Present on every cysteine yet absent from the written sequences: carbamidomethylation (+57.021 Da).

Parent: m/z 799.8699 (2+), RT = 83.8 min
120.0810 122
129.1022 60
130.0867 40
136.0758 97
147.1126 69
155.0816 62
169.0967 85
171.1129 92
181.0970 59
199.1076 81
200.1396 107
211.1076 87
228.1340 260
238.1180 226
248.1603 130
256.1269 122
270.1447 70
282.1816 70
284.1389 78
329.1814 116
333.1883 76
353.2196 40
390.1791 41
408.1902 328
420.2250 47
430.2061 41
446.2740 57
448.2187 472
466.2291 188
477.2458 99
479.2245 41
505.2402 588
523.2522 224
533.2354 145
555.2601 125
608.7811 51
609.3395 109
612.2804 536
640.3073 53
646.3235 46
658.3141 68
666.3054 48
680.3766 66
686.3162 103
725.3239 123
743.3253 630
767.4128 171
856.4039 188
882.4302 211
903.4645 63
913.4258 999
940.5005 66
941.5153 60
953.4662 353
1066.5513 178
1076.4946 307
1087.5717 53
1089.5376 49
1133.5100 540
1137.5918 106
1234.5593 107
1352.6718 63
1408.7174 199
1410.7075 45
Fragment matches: {"147.1126": "y1 +K", "248.1603": "y2 +T", "408.1902": "y3 +C", "555.2601": "y4 +F", "612.2804": "y5 +G", "913.4258": "y8 +GLM", "1076.4946": "y9 +Y", "1133.5100": "y10 +G", "1234.5593": "y11 +T", "666.3054": "y12^2 +P", "211.1076": "b2 +(-17.03)-QV", "466.2291": "b5 +GPT", "523.2522": "b6 +G", "686.3162": "b7 +Y", "129.1022": "y1-H2O", "130.0867": "y1-NH3", "390.1791": "y3-H2O", "608.7811": "y11-H2O^2", "448.2187": "b5-H2O", "505.2402": "b6-H2O", "725.3239": "b8-H2O", "658.3141": "a7", "155.0816": "GP internal", "171.1129": "GL internal", "181.0970": "PT-H2O internal", "199.1076": "PT internal", "238.1180": "GPT-H2O internal", "256.1269": "GPT internal", "120.0810": "imm F", "136.0758": "imm Y"}
Candidates:
* (-17.03)-QVGPTGYGLMGFCTK | high, 99%
Elemental formula: C71H107N17O21S2 | Theoretical neutral mass: 1597.7269 Da | Error: -1.0 ppm | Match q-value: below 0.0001 | Order not shown by the fragments: Q1-V2, G8-M10
Another precursor seems to contribute: NLTPATPWYSQAIADSAYITGR, 3+, precursor 799.40. Ions: b2 228.1340, b3 329.1814, y3 333.1883, y4 446.2740, y5 609.3395, y6 680.3766, y8 882.4302, y9 953.4662, y10 1066.5513, y11 1137.5918, y13 1352.6718

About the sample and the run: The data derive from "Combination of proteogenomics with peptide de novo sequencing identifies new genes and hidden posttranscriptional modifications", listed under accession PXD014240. The sample analysed here came from Sordaria macrospora. Sample details: strain: R19027 (wild type); genotype: wild type; genome: PRJNA391581; material: mycelium; time: 7 days; medium: BMM liquid medium; method: trypsin digestion, pH 8. Cleaved with trypsin.